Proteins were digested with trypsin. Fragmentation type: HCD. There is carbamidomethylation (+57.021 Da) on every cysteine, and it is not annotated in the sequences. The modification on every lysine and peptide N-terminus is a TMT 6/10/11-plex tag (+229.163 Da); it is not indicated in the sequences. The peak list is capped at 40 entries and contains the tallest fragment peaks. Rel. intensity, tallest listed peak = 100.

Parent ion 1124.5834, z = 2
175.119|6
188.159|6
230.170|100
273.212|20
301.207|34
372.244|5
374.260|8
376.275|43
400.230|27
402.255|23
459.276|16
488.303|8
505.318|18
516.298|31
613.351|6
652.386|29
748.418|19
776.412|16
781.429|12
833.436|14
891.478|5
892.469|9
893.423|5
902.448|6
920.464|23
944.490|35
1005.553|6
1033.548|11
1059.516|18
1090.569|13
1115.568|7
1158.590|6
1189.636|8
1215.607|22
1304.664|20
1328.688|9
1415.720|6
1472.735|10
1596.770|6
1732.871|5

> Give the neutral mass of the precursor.
First m/z − 1.00728, then × 2: 2247.152 Da.

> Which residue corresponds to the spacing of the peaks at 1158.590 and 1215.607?
A gap of 57.017 fits glycine (G), residue mass 57.021.

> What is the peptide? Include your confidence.
ATGGPYGSLGVDYEFEK 0.99

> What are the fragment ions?
cleaved tag = 230.170, a1+ = 273.212, b1+ = 301.207, a2+ = 374.260, y1+ = 376.275, b2+ = 402.255, b3+ = 459.276, a4+ = 488.303, y2+ = 505.318, b4+ = 516.298, b5+ = 613.351, y3+ = 652.386, a6+ = 748.418, b6+ = 776.412, y4+ = 781.429, b7+ = 833.436, a8+ = 892.469, b8-H2O+ = 902.448, b8+ = 920.464, y5+ = 944.490, a9+ = 1005.553, b9+ = 1033.548, y6+ = 1059.516, b10+ = 1090.569, parent-H2O++ = 1115.568, y7+ = 1158.590, b11+ = 1189.636, y8+ = 1215.607, b12+ = 1304.664, y9+ = 1328.688, y10+ = 1415.720, y11+ = 1472.735, b14+ = 1596.770, y13+ = 1732.871

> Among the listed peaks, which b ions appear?
b1, b2, b3, b4, b5, b6, b7, b8, b9, b10, b11, b12 and b14.

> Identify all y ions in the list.
y1, y2, y3, y4, y5, y6, y7, y8, y9, y10, y11 and y13.

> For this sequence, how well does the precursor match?
Expected m/z 1124.5805; deviation +2.6 ppm.